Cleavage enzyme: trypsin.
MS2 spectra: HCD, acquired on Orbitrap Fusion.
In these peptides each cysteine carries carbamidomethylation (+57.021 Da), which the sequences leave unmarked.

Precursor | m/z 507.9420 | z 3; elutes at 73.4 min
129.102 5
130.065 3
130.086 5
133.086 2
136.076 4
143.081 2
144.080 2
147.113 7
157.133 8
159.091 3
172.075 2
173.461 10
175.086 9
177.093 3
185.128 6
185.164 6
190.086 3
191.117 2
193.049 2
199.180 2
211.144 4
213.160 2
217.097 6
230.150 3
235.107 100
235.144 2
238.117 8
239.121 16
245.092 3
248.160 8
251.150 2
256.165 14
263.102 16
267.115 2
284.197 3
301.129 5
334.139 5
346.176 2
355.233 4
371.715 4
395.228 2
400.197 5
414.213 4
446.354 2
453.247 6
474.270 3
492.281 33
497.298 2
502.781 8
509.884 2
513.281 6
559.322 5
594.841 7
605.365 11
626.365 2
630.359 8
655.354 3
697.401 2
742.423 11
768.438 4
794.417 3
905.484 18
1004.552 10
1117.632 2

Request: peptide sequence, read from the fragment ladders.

From precursor m/z 507.9420 and charge 3+, the neutral mass comes to 1520.804 Da.

The y series goes from the C-terminus, and its starting value is water plus a proton (19.018):
y1 147.113: +128.095 = K
y2 248.160: +101.047 = T
y3 395.228: +147.068 = F
y4 492.281: +97.053 = P
y5 605.365: +113.084 = L/I
y6 742.423: +137.058 = H
y7 905.484: +163.061 = Y
y8 1004.552: +99.068 = V
y9 1117.632: +113.080 = L/I
From the last y ion to the whole peptide (MH+): 404.18 = a stretch that the mass alone does not identify

b series, N-terminal residue first, counted from a proton (1.007):
b2 263.102: +262.095 = perhaps D + F, or M + M (order unknown)
b3 334.139: +71.037 = A

From b 334.139, y 1117.632 and the neutral mass: 71.05 = A

Sequence with mass gaps: [262.095]AALVYHLPFTK. Any L could be I.

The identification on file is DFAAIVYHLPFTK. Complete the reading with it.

262.095 Da is DF, whose residues add up to 262.095.
Its calculated mass is 1520.803 Da, and the precursor gives 1520.804.

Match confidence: firm
Peak identities: y1-H2O (129.102), y1-NH3 (130.086), imm. Y (136.076), internal AA (143.081), y1 (147.113), internal AI-CO (157.133), internal AI (185.128), internal IV-CO (185.164), internal LP (211.144), internal IV (213.160), y2-H2O (230.150), a2 (235.107), b2-H2O (245.092), y2 (248.160), internal HL (251.150), internal AAI (256.165), b2 (263.102), internal AIV (284.197), internal YH (301.129), b3 (334.139), internal PFT (346.176), internal AAIV (355.233), y6 2+ (371.715), y3 (395.228), internal VYH (400.197), internal YHL (414.213), y7 2+ (453.247), y4-H2O (474.270), y4 (492.281), y8 2+ (502.781), internal IVYH (513.281), y9 2+ (559.322), y10 2+ (594.841), y5 (605.365), y11 2+ (630.359), y6 (742.423), y7 (905.484), y8 (1004.552), y9 (1117.632)